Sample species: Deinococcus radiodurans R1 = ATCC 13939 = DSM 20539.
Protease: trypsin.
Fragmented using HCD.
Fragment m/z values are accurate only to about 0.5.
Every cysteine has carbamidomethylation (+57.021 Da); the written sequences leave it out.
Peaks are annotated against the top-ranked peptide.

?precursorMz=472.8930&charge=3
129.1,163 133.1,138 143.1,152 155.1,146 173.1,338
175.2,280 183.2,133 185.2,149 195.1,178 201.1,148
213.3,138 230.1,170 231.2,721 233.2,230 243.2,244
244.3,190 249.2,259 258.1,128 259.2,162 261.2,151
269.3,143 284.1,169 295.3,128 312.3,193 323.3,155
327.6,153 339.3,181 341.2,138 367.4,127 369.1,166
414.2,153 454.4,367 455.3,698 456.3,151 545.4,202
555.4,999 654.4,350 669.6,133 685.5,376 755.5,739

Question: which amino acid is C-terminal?
Residue: arginine (R).

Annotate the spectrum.
175.2,y(1)
249.2,a(2)
259.2,b(2)-H2O
312.3,y(2)
555.4,y(4)
654.4,y(5)
755.5,y(6)

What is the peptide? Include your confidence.
1. EFDNGVTVGWHR, 99%